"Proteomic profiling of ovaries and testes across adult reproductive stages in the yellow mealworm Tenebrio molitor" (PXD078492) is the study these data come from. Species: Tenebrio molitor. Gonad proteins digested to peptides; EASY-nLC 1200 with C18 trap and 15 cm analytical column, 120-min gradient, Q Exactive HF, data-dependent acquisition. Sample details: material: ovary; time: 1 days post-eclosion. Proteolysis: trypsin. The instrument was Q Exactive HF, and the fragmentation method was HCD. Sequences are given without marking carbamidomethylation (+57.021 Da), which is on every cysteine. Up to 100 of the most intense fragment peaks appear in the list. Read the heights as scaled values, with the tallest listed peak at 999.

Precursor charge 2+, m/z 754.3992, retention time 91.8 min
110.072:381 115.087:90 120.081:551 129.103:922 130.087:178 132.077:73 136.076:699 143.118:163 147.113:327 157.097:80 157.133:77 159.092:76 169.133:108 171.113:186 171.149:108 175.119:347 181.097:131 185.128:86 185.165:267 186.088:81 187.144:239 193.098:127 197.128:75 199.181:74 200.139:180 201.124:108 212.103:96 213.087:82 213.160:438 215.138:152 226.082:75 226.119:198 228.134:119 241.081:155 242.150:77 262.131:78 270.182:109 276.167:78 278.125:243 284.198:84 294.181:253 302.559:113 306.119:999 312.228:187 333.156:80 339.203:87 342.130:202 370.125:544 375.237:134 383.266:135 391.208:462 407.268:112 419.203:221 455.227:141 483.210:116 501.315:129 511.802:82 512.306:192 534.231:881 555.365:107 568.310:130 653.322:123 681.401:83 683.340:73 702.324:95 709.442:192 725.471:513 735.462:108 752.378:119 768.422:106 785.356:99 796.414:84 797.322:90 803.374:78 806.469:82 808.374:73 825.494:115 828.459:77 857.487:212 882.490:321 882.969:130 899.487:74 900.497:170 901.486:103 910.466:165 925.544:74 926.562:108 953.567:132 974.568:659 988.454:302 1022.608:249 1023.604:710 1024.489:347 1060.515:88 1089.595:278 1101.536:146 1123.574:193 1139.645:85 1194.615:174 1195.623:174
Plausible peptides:
- (pyro)-QGHIDPATGQILFK | very high
Modifications: cyclisation to pyroglutamate on the N-terminus
Intensity explained: 38%
Bonds covered: 9 of 13
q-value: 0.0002
Species: Tenebrio molitor
Measured neutral mass: 1506.784 Da
Residues the ladder does not order: Q1-H3, P6-A7, G9-Q10
Assigned peaks:
110.072: Imm-H
120.081: Imm-F
129.103: y1-H2O
130.087: y1-NH3
147.113: y1
278.125: a3
294.181: y2
306.119: b3
391.208: a4
407.268: y3
419.203: b4
455.227: int(PATGQ)
534.231: b5
568.310: int(PATGQI)
702.324: b7
785.356: b8-H2O
803.374: b8
806.469: y7
974.568: y9
988.454: b10
1089.595: y10
1101.536: b11